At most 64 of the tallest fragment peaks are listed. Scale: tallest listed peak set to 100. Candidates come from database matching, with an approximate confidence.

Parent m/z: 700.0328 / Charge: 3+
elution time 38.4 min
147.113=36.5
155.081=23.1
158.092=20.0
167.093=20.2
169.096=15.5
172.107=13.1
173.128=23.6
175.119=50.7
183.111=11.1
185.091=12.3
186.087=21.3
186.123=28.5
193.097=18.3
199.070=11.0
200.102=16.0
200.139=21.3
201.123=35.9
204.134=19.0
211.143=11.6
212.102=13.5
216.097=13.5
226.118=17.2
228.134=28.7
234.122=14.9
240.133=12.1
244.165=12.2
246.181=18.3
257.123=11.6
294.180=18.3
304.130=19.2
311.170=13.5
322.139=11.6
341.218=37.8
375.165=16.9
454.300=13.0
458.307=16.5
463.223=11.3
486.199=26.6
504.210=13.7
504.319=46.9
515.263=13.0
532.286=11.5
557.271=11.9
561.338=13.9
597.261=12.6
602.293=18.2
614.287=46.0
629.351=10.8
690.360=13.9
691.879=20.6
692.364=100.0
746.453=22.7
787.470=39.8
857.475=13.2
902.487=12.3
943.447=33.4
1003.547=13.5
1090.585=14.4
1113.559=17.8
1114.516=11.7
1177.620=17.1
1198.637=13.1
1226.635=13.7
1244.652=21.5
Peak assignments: 147.113 is y1 +K | 294.180 is y2 +F | 204.134 is y3^2 +L | 504.319 is y4 +P | 746.453 is y6 +GK[Carbamidomethyl] | 1003.547 is y8 +EQ | 1090.585 is y9 +S | 1177.620 is y10 +S | 690.360 is y12^2 +TT | 200.102 is b2 +QA | 257.123 is b3 +G | 857.475 is y7-17 | 504.210 is b5-17 | 602.293 is b6-18 | 172.107 is a2 | 304.130 is int. GYT-18 | 322.139 is int. GYT
Interpretation: QAGYTVVTTSSEQGK[Carbamidomethyl]PLFK
Chance of being right: 70%

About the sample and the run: Species of origin: Escherichia coli. Proteins were digested with trypsin. MS/MS on Q Exactive, fragmentation by HCD.